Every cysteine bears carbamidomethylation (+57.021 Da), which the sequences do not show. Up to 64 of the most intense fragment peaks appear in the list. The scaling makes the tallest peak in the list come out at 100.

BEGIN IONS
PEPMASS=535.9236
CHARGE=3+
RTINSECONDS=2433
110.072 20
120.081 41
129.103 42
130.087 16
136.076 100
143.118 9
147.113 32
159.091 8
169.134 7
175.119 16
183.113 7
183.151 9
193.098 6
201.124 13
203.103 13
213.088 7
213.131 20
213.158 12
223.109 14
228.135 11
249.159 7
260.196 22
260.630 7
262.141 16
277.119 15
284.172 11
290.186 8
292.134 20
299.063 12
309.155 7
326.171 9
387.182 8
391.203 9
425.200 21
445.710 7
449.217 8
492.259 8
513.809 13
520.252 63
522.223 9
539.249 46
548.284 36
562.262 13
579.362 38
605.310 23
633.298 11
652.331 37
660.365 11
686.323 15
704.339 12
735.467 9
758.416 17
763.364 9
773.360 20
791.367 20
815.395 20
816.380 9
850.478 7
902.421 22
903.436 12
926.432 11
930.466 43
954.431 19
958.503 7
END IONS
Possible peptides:
* SRFEPSSYINYDK [99%]
Mods: none
Formula: C72H104N18O24
Calculated mass: 1604.7471 Da
From protein: Aconitate hydratase, mitochondrial (aco2, Q6PEI6)
Location: 37-49
Organism: Danio rerio
Specificity: one end was not made by the enzyme
Residues whose order the peaks leave open: S1-F3
Ions assigned: 120.081 is imm F | 129.103 is y1-H2O | 130.087 is y1-NH3 | 136.076 is imm Y | 147.113 is y1 | 228.135 is int IN | 260.630 is b4^2+ | 262.141 is y2 | 277.119 is int FE | 309.155 is b5^2+ | 387.182 is b7-H2O^2+ | 391.203 is b3 | 425.200 is y3 | 492.259 is a4 | 520.252 is b4 | 522.223 is y4-NH3 | 539.249 is y4 | 652.331 is y5 | 686.323 is b6-H2O | 704.339 is b6 | 773.360 is b7-H2O | 791.367 is b7 | 815.395 is y6 | 902.421 is y7 | 926.432 is a8 | 954.431 is b8

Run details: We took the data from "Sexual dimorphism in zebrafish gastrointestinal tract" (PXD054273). Sampled organism(s): Danio rerio. Conditions of this sample: material: gastrointestinal tract. The sample was digested using trypsin. MS/MS on Q Exactive HF, fragmentation by HCD.